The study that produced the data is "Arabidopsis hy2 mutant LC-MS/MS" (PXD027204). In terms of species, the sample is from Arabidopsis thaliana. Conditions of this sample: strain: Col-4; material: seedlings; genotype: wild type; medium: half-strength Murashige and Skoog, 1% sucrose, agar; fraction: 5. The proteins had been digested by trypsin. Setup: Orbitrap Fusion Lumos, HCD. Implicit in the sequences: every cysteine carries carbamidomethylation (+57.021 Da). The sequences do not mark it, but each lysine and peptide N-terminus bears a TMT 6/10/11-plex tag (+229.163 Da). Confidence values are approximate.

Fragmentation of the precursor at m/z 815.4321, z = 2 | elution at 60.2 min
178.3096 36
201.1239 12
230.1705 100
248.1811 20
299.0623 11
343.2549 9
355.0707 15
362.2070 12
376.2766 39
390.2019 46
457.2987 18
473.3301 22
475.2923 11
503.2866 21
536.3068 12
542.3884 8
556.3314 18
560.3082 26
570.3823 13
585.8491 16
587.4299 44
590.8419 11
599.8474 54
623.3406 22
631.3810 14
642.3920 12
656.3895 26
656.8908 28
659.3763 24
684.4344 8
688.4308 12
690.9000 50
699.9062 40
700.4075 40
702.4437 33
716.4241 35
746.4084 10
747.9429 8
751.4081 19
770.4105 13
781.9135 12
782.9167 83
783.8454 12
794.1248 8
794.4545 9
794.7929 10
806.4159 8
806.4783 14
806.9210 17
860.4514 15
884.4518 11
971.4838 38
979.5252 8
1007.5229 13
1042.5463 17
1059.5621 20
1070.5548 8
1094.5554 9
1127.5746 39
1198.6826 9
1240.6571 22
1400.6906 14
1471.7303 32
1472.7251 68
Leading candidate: CIGVSNFSCK (99%)
Modified residues: only the fixed ones
Formula: C64[13C]8H118N16[15N]2O20S2
Error: +4.7 ppm
Backbone bonds with an ion: 9 of 9
Order taken from the database: none
Peaks accounted for: 230.1705 is intact tag, 362.2070 is a1, 376.2766 is y1, 390.2019 is b1, 475.2923 is a2, 503.2866 is b2, 536.3068 is y2, 560.3082 is b3, 623.3406 is y3, 631.3810 is a4, 659.3763 is b4, 746.4084 is b5, 770.4105 is y4, 806.9210 is parent-NH3^2, 860.4514 is b6, 884.4518 is y5, 971.4838 is y6, 979.5252 is a7, 1007.5229 is b7, 1070.5548 is y7, 1094.5554 is b8, 1127.5746 is y8, 1240.6571 is y9